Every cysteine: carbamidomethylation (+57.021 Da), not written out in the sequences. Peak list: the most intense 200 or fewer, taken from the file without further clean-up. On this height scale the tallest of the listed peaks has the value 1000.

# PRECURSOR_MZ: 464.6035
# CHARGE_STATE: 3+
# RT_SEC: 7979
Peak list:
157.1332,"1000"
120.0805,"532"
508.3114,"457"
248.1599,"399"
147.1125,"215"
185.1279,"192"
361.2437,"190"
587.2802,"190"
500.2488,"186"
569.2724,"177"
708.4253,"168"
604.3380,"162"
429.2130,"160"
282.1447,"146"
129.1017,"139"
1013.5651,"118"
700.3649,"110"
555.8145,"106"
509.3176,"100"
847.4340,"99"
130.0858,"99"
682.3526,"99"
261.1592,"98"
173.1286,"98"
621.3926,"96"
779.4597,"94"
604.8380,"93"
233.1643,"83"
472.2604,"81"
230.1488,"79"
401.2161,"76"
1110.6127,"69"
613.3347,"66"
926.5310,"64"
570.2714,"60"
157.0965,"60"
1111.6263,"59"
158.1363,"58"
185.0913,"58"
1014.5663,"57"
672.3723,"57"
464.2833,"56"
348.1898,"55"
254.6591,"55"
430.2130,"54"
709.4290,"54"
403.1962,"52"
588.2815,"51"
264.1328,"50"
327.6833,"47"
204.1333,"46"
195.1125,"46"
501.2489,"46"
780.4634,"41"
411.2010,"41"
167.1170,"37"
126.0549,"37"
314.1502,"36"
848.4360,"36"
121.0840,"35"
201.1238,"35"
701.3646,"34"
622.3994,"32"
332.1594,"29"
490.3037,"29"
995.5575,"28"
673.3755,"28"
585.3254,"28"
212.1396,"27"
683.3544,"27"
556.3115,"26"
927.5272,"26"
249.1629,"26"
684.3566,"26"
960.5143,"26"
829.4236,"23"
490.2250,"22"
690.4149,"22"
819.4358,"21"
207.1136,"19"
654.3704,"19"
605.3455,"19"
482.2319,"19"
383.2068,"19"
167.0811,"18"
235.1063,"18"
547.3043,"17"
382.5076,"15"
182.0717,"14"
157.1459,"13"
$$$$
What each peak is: {"157.1332": "a2", "120.0805": "imm. F", "508.3114": "y4", "248.1599": "y2", "147.1125": "y1", "185.1279": "b2", "361.2437": "y3", "587.2802": "internal PPSFAS", "500.2488": "internal PPSFA", "708.4253": "y6", "604.3380": "y11^2+", "429.2130": "internal PPSF", "282.1447": "internal PPS", "129.1017": "y1-H2O", "1013.5651": "y9", "555.8145": "y10^2+", "509.3176": "y4 isotope", "130.0858": "y1-NH3", "261.1592": "internal IF", "173.1286": "internal SI-CO", "621.3926": "y5", "779.4597": "y7", "604.8380": "y11^2+ isotope", "233.1643": "internal IF-CO", "230.1488": "y2-H2O", "1110.6127": "y10", "613.3347": "b6", "926.5310": "y8", "157.0965": "internal PS-CO", "158.1363": "a2 isotope", "185.0913": "internal PS", "1014.5663": "y9 isotope", "348.1898": "internal SIF", "254.6591": "y4^2+", "430.2130": "internal PPSF isotope", "709.4290": "y6 isotope", "403.1962": "internal PSFA", "588.2815": "internal PPSFAS isotope", "264.1328": "internal PPS-H2O", "195.1125": "internal PP", "501.2489": "internal PPSFA isotope", "780.4634": "y7 isotope", "167.1170": "b2-H2O", "314.1502": "internal PSF-H2O", "121.0840": "imm. F isotope", "201.1238": "internal SI", "622.3994": "y5 isotope", "332.1594": "internal PSF", "490.3037": "y4-H2O", "995.5575": "y9-H2O", "556.3115": "y10^2+ isotope", "927.5272": "y8 isotope", "249.1629": "y2 isotope", "490.2250": "internal PSFAS", "690.4149": "y6-H2O", "207.1136": "internal SF-CO", "605.3455": "y11^2+ 2nd isotope", "167.0811": "internal PS-H2O", "235.1063": "internal SF", "547.3043": "y10-NH3^2+"}
Shortlist:
1) AIPPSFASIFLTK	very high, 99%
PTMs: none; Share of listed intensity explained: 82%; Cleavages seen: 11 of 12; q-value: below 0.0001; Specificity: one end was not made by the enzyme

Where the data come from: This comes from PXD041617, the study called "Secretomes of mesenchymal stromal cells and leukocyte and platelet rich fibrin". Species: Homo sapiens. Recorded for this sample: material: L-PRF conditioned medium; extract: conditioned medium, 3 kDa ultrafiltration. The protease used was trypsin. Setup: LTQ Orbitrap Elite, HCD.